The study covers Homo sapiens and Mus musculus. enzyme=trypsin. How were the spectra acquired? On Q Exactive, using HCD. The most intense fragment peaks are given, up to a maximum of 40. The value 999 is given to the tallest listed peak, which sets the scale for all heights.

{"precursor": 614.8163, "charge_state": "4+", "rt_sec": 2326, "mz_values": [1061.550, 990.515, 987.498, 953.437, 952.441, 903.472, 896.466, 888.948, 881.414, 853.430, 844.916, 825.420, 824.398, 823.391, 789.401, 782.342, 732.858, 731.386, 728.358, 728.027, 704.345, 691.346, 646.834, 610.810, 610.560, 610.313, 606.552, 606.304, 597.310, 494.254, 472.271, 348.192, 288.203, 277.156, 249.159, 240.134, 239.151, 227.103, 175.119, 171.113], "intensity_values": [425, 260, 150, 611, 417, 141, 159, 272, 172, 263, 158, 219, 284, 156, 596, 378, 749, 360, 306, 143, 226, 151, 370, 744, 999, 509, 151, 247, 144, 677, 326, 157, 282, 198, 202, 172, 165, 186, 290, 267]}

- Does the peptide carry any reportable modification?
  Modifications to report: none.

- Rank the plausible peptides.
  QKQASHAQLGDAYDQEIRELR (99%)

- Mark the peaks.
  y1+ = 175.119 | y2+ = 288.203 | y7++ = 472.271 | y10++ = 646.834 | y11++ = 704.345 | y12++ = 732.858 | y13++ = 789.401 | y14++ = 853.430 | y15++ = 888.948 | y18+++ = 691.346 | y14-NH3++ = 844.916 | b2-H2O+ = 239.151 | b2-NH3+ = 240.134 | precursor-H2O++++ = 610.313 | precursor-NH3++++ = 610.560 | internal LG = 171.113 | precursor-NH3++++ 13C = 610.810

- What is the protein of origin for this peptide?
  Neurofilament medium polypeptide (NEFM, P07197, Homo sapiens), residues 138 to 158; number of other genes with the same peptide: 1.

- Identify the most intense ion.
  m/z 610.560 corresponds to precursor-NH3++++, i.e. the whole peptide after loss of ammonia.